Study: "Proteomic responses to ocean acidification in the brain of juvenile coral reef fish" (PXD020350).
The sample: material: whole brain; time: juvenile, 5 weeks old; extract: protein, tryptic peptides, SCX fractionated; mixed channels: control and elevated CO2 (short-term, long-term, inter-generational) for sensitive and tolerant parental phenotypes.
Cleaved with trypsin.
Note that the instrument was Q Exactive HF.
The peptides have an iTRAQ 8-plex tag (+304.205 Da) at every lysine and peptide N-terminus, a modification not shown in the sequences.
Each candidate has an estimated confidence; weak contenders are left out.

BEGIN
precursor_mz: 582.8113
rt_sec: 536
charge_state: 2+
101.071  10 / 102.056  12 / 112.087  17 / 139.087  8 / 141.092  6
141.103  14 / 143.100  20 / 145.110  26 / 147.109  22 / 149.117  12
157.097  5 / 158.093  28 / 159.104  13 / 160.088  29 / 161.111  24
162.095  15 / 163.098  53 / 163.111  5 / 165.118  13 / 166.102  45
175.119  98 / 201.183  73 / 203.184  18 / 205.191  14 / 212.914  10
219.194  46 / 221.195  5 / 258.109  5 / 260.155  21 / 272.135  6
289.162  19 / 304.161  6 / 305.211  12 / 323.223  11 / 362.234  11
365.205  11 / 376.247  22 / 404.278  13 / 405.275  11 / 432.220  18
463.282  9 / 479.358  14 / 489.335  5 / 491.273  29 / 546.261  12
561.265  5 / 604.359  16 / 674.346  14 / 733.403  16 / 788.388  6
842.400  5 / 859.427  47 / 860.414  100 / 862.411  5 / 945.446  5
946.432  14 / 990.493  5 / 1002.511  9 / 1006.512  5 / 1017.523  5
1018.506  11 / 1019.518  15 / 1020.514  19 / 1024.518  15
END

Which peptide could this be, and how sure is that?
GEIEQER
Reliability: very high, 98%
Could also be: -

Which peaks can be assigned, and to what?
175.119: y1; 491.273: b2; 158.093: y1-NH3; 432.220: y3; 112.087: Imm-R-NH3; 604.359: b3; 733.403: b4; 674.346: y5; 102.056: Imm-E; 305.211: tag ion; 362.234: b1; 101.071: Imm-Q; 463.282: a2; 304.161: y2; 561.265: y4; 990.493: b6